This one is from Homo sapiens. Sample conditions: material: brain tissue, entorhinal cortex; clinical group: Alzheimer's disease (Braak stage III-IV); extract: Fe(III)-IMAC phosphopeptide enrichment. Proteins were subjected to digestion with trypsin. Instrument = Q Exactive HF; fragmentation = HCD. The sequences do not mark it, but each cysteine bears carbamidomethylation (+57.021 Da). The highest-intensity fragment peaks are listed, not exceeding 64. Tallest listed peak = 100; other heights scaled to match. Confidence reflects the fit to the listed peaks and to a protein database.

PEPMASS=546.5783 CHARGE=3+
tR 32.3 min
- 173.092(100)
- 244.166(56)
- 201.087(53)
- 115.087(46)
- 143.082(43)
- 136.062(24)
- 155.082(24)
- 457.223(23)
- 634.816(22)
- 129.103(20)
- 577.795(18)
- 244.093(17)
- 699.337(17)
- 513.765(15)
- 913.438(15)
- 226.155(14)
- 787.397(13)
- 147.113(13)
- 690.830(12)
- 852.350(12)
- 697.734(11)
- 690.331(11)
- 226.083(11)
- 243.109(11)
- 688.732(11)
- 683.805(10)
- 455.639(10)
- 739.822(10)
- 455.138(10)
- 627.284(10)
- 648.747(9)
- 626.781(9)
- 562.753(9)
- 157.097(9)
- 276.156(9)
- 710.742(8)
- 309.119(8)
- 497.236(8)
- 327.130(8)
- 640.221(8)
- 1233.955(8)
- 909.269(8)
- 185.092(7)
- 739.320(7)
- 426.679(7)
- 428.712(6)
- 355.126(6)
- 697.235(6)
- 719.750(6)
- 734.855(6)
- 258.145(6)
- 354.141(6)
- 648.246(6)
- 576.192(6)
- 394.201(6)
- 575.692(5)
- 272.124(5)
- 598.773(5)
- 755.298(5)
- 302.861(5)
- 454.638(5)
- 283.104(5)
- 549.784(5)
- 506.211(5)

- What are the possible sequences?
  AAENGALGS(ph)PEREEK
Match probability: 0.99
Could also be: none

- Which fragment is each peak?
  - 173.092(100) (unknown)
- 244.166(56) (unknown)
- 201.087(53) (unknown)
- 115.087(46) (a(2))
- 143.082(43) (b(2))
- 136.062(24) (unknown)
- 155.082(24) (unknown)
- 457.223(23) (y(8)-H3PO4 2+)
- 634.816(22) (y(12)-H3PO4 2+)
- 129.103(20) (y(1)-H2O)
- 577.795(18) (y(11)-H3PO4 2+)
- 244.093(17) (unknown)
- 699.337(17) (y(13)-H3PO4 2+)
- 513.765(15) (y(9)-H3PO4 2+)
- 913.438(15) (y(8)-H3PO4)
- 226.155(14) (unknown)
- 787.397(13) (y(6))
- 147.113(13) (y(1))
- 690.830(12) (unknown)
- 852.350(12) (unknown)
- 697.734(11) (unknown)
- 690.331(11) (unknown)
- 226.083(11) (unknown)
- 243.109(11) (int(NGA))
- 688.732(11) (unknown)
- 683.805(10) (y(12) 2+)
- 455.639(10) (unknown)
- 739.822(10) (y(13)-H2O 2+ isotope)
- 455.138(10) (unknown)
- 627.284(10) (y(11) 2+ isotope)
- 648.747(9) (unknown)
- 626.781(9) (y(11) 2+)
- 562.753(9) (y(9) 2+)
- 157.097(9) (unknown)
- 276.156(9) (y(2))
- 710.742(8) (unknown)
- 309.119(8) (unknown)
- 497.236(8) (unknown)
- 327.130(8) (unknown)
- 640.221(8) (unknown)
- 1233.955(8) (unknown)
- 909.269(8) (unknown)
- 185.092(7) (unknown)
- 739.320(7) (y(13)-H2O 2+)
- 426.679(7) (unknown)
- 428.712(6) (y(7)-H3PO4 2+)
- 355.126(6) (unknown)
- 697.235(6) (unknown)
- 719.750(6) (unknown)
- 734.855(6) (y(14)-H3PO4 2+)
- 258.145(6) (y(2)-H2O)
- 354.141(6) (unknown)
- 648.246(6) (unknown)
- 576.192(6) (unknown)
- 394.201(6) (y(6) 2+)
- 575.692(5) (unknown)
- 272.124(5) (b(3))
- 598.773(5) (unknown)
- 755.298(5) (unknown)
- 302.861(5) (unknown)
- 454.638(5) (unknown)
- 283.104(5) (unknown)
- 549.784(5) (unknown)
- 506.211(5) (y(8) 2+)

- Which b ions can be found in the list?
  b2 and b3.

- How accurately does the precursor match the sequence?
  Against the calculated m/z of 546.5771, the error is +2.2 ppm.

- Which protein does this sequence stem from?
  Serine/threonine-protein kinase LMTK3 (LMTK3, Q96Q04), residues 943 to 957.

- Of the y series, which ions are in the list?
  y1, y2, y6, y8, y9, y11 and y12.